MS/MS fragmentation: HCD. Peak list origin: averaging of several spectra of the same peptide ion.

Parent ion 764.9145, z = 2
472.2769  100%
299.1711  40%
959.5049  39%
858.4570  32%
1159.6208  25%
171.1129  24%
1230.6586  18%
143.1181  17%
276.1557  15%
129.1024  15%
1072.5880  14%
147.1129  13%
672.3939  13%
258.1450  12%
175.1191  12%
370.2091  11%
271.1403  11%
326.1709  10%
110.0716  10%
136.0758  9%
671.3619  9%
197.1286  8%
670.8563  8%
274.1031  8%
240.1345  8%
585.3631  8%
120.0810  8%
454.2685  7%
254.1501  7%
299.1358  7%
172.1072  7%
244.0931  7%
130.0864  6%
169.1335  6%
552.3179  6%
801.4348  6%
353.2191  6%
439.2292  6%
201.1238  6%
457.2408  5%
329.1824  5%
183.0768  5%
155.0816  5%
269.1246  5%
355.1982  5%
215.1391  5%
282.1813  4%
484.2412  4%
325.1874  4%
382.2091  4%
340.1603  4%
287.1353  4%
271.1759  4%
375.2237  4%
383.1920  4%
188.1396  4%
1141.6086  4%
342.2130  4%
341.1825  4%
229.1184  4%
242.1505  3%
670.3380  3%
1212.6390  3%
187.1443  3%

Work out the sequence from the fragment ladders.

The precursor is at m/z 764.9145, its charge is 2+, and its neutral mass is 1527.814 Da.

The y series goes from the C-terminus, and its starting value is water plus a proton (19.018):
y1 147.1129: +128.0951 = K
y2 276.1557: +129.0428 = E
y3 375.2237: +99.0680 = V
y4 472.2769: +97.0532 = P
y5 585.3631: +113.0862 = L/I
y6 672.3939: +87.0308 = S
y7 801.4348: +129.0409 = E
y8 858.4570: +57.0222 = G
y9 959.5049: +101.0479 = T
y10 1072.5880: +113.0831 = L/I
y11 1159.6208: +87.0328 = S
y12 1230.6586: +71.0378 = A
Intact peptide (MH+) less the final y ion: 298.16 = residues not identified by this step

b ions in order from the N-terminus, measured from a proton (1.007):
b2 171.1129: +170.1056 = a gap that fits A + V, or G + L/I (order open)
b3 299.1711: +128.0582 = Q
b4 370.2091: +71.0380 = A
b5 457.2408: +87.0317 = S

These steps get as far as [gap 170.1056]QASLTGESLPVEK, leaving the gaps open. I and L are not distinguished.

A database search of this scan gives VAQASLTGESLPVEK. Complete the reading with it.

The gap of 170.1056 is VA, calculated 170.106.
Peptide mass: 1527.814 Da (calculated).

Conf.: near certain
Fragment ions:
147.11,y1
276.16,y2
375.22,y3
472.28,y4
585.36,y5
672.39,y6
801.43,y7
858.46,y8
959.50,y9
1072.59,y10
1159.62,y11
1230.66,y12
171.11,b2
299.17,b3
370.21,b4
457.24,b5
129.10,y1-H2O
130.09,y1-NH3
258.15,y2-H2O
454.27,y4-H2O
1141.61,y11-H2O
1212.64,y12-H2O
670.86,y13-H2O++
439.23,b5-H2O
552.32,b6-H2O
143.12,a2
271.18,a3
342.21,a4
169.13,internal PV-CO
187.14,internal LT-CO
197.13,internal PV
201.12,internal SL
215.14,internal LT
229.12,internal VE
269.12,internal QAS-H2O
271.14,internal AQA
274.10,internal GES
287.14,internal QAS
326.17,internal PVE
671.36,y13-H2O++ iso1